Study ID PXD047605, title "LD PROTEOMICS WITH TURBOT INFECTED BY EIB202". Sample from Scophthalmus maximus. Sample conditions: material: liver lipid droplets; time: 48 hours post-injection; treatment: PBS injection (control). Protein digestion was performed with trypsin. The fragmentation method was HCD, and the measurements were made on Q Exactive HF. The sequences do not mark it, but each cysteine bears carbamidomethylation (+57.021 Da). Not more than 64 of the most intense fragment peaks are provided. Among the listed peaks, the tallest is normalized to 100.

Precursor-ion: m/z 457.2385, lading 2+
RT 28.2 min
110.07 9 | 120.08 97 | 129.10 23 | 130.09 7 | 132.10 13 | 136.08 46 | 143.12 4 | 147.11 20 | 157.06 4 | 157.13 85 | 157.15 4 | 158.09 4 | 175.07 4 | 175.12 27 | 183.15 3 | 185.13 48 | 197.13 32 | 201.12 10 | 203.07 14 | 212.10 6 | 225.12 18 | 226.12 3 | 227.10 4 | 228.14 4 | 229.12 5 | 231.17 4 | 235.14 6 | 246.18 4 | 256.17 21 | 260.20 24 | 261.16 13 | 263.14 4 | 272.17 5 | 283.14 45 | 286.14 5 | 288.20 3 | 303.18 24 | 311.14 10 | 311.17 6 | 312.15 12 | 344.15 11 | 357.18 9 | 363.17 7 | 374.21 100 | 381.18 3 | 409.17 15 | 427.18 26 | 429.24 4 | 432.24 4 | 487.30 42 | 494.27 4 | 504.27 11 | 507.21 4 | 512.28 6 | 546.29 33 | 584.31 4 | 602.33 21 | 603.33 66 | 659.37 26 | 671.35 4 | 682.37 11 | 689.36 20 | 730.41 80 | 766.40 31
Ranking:
1. [Gln->pyro-Glu]-QLSVEAQR - 0.70
2. other - 0.30
Precursor neutral mass: 912.462 Da
Interpreted peaks: [(158.09, "y1-17"), (175.12, "y1"), (197.13, "a2"), (225.12, "b2"), (303.18, "y2"), (312.15, "b3"), (357.18, "y3-17"), (374.21, "y3"), (429.24, "internal LSVE"), (602.33, "y5"), (671.35, "y6-18"), (689.36, "y6")]
Likely interfering peptide: ALALGDLNK, charge 2, m/z 457.77; its peaks: y1 147.11, b2 185.13, b3 256.17, y2 261.16, y5 546.29, y6 659.37, y7 730.41